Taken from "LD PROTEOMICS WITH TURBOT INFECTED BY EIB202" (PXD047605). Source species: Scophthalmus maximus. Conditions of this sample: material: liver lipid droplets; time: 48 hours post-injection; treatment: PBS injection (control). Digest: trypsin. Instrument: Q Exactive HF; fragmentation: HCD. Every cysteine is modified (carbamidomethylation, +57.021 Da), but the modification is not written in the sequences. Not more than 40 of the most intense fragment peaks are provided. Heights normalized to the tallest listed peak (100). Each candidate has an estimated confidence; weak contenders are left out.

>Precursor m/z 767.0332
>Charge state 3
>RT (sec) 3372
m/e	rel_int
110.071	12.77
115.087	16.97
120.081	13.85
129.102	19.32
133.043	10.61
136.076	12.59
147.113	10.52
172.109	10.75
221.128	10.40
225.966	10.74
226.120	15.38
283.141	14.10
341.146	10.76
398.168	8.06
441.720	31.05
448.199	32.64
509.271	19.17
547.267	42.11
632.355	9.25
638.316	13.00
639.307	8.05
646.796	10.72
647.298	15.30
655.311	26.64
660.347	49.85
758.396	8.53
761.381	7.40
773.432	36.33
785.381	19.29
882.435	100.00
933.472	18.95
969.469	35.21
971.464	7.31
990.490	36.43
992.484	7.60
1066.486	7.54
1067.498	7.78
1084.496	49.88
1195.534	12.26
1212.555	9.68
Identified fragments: 147.113 is y1 | 509.271 is y5 | 638.316 is y6 | 785.381 is y7 | 882.435 is y8 | 441.720 is y8++ | 969.469 is y9 | 1084.496 is y10 | 1212.555 is y11 | 655.311 is y12++ | 448.199 is b3 | 547.267 is b4 | 660.347 is b5 | 773.432 is b6 | 933.472 is b7 | 990.490 is b8 | 129.102 is y1-H2O | 1066.486 is y10-H2O | 1195.534 is y11-NH3 | 646.796 is y12-NH3++ | 283.141 is a2 | 632.355 is a5 | 226.120 is internal PQ | 341.146 is internal PQD | 398.168 is internal GPQD | 110.071 is imm H | 120.081 is imm F | 133.043 is imm C(cam) | 136.076 is imm Y | 647.298 is y12-NH3++ isotope | 1067.498 is y10-H2O isotope
Best candidate: YFHVIICGPQDSPFEGGTFK (0.99)
Formula: C107H151N25O30S | Theoretical neutral mass: 2298.0779 Da | Explained intensity: 89% | Backbone bonds with an ion: 14 of 19 | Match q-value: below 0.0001